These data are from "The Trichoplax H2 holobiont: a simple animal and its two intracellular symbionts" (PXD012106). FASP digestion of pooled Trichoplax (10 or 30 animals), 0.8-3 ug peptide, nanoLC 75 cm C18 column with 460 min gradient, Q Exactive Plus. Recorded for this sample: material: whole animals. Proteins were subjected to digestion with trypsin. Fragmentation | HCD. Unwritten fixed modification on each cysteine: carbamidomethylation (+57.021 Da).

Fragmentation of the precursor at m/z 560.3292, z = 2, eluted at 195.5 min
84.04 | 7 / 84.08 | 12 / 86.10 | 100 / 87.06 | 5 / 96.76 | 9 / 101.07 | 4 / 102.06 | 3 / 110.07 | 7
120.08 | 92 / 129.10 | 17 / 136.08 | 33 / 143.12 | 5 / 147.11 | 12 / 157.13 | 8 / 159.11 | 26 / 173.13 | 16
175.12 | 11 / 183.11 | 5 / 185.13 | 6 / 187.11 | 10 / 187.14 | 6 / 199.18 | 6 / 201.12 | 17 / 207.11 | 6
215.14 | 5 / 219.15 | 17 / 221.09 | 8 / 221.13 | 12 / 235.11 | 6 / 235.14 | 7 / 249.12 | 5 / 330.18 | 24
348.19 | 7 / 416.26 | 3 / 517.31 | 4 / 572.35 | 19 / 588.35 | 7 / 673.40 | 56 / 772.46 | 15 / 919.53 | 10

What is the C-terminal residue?
Residue: arginine (R).

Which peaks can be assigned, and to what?
y1 +R at 175.12, y3 +IQ at 416.26, y5 +GV at 572.35, y6 +T at 673.40, y7 +V at 772.46, y8 +F at 919.53, b2 +LS at 201.12, b3 +F at 348.19, b2-H2O at 183.11, b3-H2O at 330.18, a2 at 173.13, int. SF-CO at 207.11, int. SF at 235.11, Imm-Q-NH3 at 84.04, Imm-L/I at 86.10, Imm-Q at 101.07, Imm-F at 120.08

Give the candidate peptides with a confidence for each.
LSFVTGVIQR (99%)

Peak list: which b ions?
b2 and b3.

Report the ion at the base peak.
At m/z 86.10: Imm-L/I, corresponding to the immonium ion of leucine or isoleucine.

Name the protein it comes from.
V-type proton ATPase subunit a (TRIADDRAFT_63669, B3RPL7, Trichoplax adhaerens), residues 174 to 183.